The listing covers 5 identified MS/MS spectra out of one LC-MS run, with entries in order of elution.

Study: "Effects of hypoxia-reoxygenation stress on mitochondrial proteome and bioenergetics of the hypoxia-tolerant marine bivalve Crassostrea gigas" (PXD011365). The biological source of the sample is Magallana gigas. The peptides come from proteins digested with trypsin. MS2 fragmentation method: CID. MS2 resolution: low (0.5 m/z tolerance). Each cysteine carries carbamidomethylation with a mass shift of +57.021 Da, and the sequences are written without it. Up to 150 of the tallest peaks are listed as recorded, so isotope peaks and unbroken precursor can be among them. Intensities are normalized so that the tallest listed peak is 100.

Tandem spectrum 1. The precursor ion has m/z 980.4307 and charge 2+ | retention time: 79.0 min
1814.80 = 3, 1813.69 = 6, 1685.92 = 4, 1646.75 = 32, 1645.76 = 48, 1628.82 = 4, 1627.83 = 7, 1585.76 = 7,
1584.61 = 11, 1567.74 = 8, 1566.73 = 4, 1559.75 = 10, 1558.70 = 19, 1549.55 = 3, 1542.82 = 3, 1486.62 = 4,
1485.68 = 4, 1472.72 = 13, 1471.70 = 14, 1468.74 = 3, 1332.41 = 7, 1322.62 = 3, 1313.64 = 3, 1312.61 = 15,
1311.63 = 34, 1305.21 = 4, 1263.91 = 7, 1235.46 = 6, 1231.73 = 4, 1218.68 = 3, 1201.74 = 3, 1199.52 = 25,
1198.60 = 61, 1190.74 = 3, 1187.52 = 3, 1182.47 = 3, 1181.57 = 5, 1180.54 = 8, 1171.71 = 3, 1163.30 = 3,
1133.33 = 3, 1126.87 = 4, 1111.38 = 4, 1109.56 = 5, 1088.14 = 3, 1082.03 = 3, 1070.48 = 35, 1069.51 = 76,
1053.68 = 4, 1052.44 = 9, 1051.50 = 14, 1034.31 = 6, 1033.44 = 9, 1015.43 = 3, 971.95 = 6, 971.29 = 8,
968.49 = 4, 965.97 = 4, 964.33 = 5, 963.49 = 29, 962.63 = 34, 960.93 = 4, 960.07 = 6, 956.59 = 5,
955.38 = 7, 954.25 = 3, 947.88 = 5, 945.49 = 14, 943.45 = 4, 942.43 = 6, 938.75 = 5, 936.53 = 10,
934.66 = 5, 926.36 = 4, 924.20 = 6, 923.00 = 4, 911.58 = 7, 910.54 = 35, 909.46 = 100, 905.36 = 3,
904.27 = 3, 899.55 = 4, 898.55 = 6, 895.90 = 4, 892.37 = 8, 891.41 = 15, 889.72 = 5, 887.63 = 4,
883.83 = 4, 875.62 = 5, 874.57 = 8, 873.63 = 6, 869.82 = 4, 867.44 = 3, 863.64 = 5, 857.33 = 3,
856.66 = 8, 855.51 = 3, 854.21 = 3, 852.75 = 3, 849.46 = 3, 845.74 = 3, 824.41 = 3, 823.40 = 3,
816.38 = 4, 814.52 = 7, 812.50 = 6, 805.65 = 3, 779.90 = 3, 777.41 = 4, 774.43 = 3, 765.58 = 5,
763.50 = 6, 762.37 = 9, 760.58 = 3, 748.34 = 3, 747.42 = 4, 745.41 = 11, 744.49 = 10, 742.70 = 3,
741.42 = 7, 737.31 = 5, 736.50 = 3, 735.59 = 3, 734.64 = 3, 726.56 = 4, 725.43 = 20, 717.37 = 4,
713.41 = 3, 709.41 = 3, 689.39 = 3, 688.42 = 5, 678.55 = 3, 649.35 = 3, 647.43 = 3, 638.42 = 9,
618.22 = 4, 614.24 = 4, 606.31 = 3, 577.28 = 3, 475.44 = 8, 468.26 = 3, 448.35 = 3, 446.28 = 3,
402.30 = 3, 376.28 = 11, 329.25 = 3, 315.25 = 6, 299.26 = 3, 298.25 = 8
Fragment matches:
m/z 298.25: b2-NH3
m/z 315.25: b2
m/z 376.28: y3
m/z 402.30: b3
m/z 475.44: y4
m/z 638.42: y5
m/z 649.35: b5
m/z 725.43: y6
m/z 726.56: y6 isotope
m/z 744.49: b6-H2O
m/z 745.41: b6-NH3
m/z 762.37: b6
m/z 812.50: y7
m/z 891.41: b7
m/z 892.37: b7 isotope
m/z 909.46: y8
m/z 910.54: y8 isotope
m/z 1033.44: b8-H2O
m/z 1051.50: b8 or y9-H2O
m/z 1069.51: y9
m/z 1070.48: y9 isotope
m/z 1180.54: y10-H2O
m/z 1198.60: y10
m/z 1199.52: y10 isotope
m/z 1235.46: b10
m/z 1311.63: y11
m/z 1312.61: y11 isotope
m/z 1322.62: b11
m/z 1471.70: y12
m/z 1472.72: y12 isotope
m/z 1485.68: b12
m/z 1486.62: b12 isotope
m/z 1558.70: y13
m/z 1559.75: y13 isotope
m/z 1566.73: b13-H2O
m/z 1567.74: b13-NH3
m/z 1584.61: b13
m/z 1585.76: b13 isotope
m/z 1627.83: y14-H2O
m/z 1645.76: y14
m/z 1646.75: y14 isotope
m/z 1813.69: b15
m/z 1814.80: b15 isotope
Sequence: WQSSCIECPSSYVTQK
Confidence in the match: very high
Calculated mass: 1958.8502 Da; Explained intensity: 59%; Precursor neutral mass: 1958.847 Da

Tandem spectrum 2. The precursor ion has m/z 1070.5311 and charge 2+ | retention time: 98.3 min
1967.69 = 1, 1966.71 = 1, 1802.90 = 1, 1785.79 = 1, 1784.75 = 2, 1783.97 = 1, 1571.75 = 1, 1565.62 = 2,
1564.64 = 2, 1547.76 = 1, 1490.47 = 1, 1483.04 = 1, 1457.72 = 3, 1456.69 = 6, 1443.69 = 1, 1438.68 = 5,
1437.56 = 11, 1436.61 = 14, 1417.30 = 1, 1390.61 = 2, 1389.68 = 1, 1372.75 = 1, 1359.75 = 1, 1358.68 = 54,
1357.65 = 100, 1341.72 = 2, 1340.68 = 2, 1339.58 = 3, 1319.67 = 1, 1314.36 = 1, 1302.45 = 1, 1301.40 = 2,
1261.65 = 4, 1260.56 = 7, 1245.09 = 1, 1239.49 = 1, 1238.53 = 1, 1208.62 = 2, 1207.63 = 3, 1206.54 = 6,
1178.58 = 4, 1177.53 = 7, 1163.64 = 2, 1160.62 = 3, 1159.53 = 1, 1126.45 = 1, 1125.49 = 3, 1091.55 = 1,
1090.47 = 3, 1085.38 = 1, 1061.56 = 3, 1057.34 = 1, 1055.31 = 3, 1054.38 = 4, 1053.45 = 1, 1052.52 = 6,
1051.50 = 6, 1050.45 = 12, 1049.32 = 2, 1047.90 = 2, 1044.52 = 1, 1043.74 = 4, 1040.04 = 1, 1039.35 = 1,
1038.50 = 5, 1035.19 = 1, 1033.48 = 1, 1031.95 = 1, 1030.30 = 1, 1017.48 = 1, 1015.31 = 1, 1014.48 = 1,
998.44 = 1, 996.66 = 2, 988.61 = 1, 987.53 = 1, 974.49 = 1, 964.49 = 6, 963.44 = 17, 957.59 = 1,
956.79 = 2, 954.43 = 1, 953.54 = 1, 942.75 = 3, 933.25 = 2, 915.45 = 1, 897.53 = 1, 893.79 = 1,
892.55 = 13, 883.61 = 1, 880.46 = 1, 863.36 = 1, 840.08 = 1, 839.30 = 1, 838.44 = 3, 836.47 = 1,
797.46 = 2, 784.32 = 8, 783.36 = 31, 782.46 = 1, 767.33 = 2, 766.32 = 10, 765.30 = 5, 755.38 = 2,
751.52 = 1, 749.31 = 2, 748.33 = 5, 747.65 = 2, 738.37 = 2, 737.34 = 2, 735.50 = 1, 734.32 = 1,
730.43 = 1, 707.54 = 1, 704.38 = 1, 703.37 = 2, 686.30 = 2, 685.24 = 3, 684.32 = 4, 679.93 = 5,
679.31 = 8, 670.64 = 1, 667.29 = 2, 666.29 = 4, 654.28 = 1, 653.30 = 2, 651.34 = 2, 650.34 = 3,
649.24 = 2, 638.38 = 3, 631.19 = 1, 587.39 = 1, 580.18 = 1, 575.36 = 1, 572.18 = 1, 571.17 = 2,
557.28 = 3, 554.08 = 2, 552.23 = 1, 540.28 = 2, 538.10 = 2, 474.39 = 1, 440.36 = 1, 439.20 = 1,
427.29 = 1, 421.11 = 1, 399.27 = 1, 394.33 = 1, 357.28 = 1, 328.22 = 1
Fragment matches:
m/z 650.34: y6
m/z 651.34: y6 isotope
m/z 666.29: b6-H2O
m/z 679.31: y13++
m/z 684.32: b6
m/z 765.30: b7-H2O
m/z 766.32: b7-NH3
m/z 767.33: b7-NH3 isotope
m/z 783.36: b7
m/z 784.32: b7 isotope
m/z 892.55: y17++
m/z 963.44: y9
m/z 964.49: y9 isotope
m/z 1050.45: y10
m/z 1051.50: y10 isotope
m/z 1061.56: p-H2O++
m/z 1090.47: b10
m/z 1091.55: b10 isotope
m/z 1160.62: b11-NH3
m/z 1163.64: y11
m/z 1177.53: b11
m/z 1178.58: b11 isotope
m/z 1260.56: y12
m/z 1261.65: y12 isotope
m/z 1339.58: y13-H2O
m/z 1357.65: y13
m/z 1358.68: y13 isotope
m/z 1456.69: y14
m/z 1457.72: y14 isotope
m/z 1784.75: b18-H2O
Sequence: LNEPDDVPPLSPSEAGAIYR
Confidence in the match: very high
Calculated mass: 2139.0484 Da; Explained intensity: 60%; Precursor neutral mass: 2139.048 Da

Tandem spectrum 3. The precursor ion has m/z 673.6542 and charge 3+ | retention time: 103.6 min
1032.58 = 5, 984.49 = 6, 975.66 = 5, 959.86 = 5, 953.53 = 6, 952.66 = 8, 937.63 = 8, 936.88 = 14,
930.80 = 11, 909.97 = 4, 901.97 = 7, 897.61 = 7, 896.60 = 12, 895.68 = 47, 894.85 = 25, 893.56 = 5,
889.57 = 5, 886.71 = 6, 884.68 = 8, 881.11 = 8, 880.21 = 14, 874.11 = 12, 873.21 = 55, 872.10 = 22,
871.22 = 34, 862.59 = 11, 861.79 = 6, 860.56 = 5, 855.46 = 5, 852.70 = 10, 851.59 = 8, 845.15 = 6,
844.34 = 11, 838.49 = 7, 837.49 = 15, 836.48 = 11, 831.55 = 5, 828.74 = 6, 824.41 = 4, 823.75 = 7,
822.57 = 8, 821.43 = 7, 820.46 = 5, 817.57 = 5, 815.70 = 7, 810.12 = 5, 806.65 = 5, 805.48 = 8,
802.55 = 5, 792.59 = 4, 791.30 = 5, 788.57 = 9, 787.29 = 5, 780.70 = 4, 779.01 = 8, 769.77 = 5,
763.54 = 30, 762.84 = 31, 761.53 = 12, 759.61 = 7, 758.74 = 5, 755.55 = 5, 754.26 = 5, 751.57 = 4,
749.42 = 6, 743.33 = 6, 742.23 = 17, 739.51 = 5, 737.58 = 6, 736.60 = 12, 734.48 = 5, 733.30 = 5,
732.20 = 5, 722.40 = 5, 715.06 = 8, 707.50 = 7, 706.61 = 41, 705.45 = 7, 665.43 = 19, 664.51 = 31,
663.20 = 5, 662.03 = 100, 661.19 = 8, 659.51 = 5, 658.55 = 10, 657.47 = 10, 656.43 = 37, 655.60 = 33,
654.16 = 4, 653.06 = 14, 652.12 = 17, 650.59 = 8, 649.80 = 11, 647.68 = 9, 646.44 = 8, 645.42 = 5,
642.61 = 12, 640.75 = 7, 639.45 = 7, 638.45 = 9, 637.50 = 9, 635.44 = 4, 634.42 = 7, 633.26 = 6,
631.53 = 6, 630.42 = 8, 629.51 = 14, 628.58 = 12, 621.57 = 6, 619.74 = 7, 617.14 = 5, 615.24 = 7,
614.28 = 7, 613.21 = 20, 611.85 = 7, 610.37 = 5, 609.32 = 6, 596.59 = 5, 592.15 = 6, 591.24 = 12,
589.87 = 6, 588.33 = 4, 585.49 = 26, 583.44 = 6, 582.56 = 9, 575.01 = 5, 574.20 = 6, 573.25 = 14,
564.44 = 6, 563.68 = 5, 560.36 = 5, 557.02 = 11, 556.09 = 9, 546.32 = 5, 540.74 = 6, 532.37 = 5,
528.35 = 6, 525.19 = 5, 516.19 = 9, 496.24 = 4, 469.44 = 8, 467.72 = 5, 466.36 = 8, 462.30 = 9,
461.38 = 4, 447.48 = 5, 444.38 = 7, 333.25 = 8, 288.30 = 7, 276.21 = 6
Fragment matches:
m/z 444.38: y4
m/z 573.25: y5
m/z 574.20: y5 isotope
m/z 591.24: y10++
m/z 642.61: b12++
m/z 664.51: b6
m/z 736.60: y6
m/z 737.58: y6 isotope
m/z 788.57: b14++
m/z 836.48: y15++
m/z 837.49: y7
m/z 880.21: y16++ or b16++
m/z 936.88: b17++ or y17++
m/z 952.66: y8
m/z 953.53: y8 isotope
Sequence: FLSDSNSSTQDTYEALIK
Confidence in the match: high
Calculated mass: 2017.9480 Da; Explained intensity: 12%; Precursor neutral mass: 2017.941 Da

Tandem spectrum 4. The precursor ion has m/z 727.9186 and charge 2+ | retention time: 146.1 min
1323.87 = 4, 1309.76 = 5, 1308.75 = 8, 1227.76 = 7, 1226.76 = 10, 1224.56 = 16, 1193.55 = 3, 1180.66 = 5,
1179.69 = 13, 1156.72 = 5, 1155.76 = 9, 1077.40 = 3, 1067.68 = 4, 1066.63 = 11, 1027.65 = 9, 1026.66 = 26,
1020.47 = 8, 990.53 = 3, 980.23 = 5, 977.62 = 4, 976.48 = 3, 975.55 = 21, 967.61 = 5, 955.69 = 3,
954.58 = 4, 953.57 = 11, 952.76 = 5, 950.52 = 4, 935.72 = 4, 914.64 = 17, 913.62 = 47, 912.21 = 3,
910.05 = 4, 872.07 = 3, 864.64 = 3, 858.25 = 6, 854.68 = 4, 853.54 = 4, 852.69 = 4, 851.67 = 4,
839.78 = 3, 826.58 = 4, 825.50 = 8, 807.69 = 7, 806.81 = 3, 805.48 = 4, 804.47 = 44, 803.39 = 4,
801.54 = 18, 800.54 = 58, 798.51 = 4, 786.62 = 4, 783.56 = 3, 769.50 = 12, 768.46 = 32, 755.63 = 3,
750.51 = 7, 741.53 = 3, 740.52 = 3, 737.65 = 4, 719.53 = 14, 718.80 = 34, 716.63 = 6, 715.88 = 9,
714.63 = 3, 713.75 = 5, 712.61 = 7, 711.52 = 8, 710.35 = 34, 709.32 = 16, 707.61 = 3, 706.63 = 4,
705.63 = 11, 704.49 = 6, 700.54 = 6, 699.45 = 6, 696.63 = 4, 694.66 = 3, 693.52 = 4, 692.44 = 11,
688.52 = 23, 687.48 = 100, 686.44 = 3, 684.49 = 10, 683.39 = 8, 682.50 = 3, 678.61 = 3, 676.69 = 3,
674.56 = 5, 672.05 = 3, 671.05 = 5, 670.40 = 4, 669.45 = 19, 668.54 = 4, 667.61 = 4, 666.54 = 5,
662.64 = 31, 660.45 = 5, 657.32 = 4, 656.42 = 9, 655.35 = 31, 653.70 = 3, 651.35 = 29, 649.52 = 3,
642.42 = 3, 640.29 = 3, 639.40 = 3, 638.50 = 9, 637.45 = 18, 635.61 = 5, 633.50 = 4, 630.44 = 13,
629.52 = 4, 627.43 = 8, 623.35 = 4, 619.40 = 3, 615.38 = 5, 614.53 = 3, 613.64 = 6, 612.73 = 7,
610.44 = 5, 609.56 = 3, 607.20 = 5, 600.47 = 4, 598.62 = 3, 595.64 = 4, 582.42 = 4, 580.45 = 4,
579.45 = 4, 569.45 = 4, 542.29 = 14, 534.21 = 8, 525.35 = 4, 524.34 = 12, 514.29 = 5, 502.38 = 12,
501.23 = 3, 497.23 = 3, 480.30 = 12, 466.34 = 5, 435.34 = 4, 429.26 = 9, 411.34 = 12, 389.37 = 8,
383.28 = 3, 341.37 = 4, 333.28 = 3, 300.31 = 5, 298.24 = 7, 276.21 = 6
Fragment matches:
m/z 276.21: y2
m/z 389.37: y3
m/z 411.34: b4-H2O
m/z 429.26: b4
m/z 502.38: y4
m/z 514.29: a5
m/z 524.34: b5-H2O
m/z 525.35: b5-H2O isotope
m/z 542.29: b5
m/z 630.44: y5
m/z 637.45: b6-H2O
m/z 638.50: b6-H2O isotope
m/z 655.35: b6
m/z 656.42: b6 isotope
m/z 662.64: y12++
m/z 669.45: y6-H2O
m/z 687.48: y6
m/z 688.52: y6 isotope
m/z 718.80: p-H2O++
m/z 750.51: b7-H2O
m/z 768.46: b7
m/z 769.50: b7 isotope
m/z 800.54: y7
m/z 801.54: y7 isotope
m/z 825.50: b8
m/z 826.58: b8 isotope
m/z 913.62: y8
m/z 914.64: y8 isotope
m/z 953.57: b9
m/z 954.58: b9 isotope
m/z 1026.66: y9
m/z 1027.65: y9 isotope
m/z 1066.63: b10
m/z 1067.68: b10 isotope
m/z 1155.76: y10
m/z 1156.72: y10 isotope
m/z 1179.69: b11
m/z 1180.66: b11 isotope
m/z 1226.76: y11
m/z 1227.76: y11 isotope
m/z 1308.75: b12
m/z 1309.76: b12 isotope
m/z 1323.87: y12
Sequence: MPAELLLGQLLEK
Confidence in the match: very high
Calculated mass: 1453.8214 Da; Explained intensity: 53%; Precursor neutral mass: 1453.823 Da

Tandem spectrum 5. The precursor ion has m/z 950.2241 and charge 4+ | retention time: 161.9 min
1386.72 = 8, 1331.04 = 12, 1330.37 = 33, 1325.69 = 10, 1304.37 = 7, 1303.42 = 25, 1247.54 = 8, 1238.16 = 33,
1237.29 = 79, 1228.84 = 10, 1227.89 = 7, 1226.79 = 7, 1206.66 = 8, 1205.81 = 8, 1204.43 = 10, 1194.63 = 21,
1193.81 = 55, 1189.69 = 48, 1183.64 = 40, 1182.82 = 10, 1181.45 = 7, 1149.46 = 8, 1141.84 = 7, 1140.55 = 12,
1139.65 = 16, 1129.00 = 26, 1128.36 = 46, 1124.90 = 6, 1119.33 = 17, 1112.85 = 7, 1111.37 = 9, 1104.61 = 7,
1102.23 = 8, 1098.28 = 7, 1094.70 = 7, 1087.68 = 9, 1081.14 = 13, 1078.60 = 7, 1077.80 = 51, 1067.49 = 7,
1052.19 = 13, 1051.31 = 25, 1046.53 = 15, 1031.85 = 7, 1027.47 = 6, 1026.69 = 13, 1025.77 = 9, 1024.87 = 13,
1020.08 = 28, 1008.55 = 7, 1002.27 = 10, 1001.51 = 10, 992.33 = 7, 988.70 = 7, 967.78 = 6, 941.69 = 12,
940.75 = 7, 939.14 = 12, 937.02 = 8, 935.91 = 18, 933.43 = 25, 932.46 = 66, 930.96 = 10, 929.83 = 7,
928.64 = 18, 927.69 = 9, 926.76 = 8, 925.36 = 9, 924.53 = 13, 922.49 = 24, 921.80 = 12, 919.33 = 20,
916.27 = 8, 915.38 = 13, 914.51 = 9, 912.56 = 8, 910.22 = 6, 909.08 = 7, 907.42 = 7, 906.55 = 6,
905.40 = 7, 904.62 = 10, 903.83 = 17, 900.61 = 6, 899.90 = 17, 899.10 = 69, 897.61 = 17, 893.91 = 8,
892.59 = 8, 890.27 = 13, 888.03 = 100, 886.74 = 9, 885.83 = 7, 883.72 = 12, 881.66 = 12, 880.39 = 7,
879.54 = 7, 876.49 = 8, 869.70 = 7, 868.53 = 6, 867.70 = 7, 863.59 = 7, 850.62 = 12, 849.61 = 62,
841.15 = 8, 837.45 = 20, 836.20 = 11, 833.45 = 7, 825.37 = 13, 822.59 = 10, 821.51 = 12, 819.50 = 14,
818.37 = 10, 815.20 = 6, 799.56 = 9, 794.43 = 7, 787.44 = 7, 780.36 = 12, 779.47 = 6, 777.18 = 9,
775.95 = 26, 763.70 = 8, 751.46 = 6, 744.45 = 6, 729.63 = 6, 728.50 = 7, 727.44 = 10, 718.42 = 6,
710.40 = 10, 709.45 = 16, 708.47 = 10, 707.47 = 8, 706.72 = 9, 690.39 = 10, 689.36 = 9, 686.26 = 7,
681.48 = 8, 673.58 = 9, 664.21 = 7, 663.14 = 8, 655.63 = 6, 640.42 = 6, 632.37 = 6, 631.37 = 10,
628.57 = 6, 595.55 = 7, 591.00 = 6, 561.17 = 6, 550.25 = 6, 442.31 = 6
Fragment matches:
m/z 631.37: y6
m/z 727.44: b7
m/z 849.61: y15++
m/z 897.61: b9
m/z 899.10: y16++
m/z 1001.51: b18++
m/z 1008.55: b10-H2O
m/z 1020.08: y18++
m/z 1051.31: b19++
m/z 1077.80: y19++
m/z 1128.36: y20++
m/z 1139.65: b11
m/z 1140.55: b11 isotope
m/z 1189.69: y32+++
m/z 1193.81: y21++
m/z 1237.29: y22++
m/z 1325.69: b12
m/z 1330.37: y23++
m/z 1386.72: y24++
Sequence: MTPINAVGLELWSMTDEIVFDNFLVTDDKGVAEK
Confidence in the match: high
Calculated mass: 3796.8580 Da; Explained intensity: 29%; Precursor neutral mass: 3796.867 Da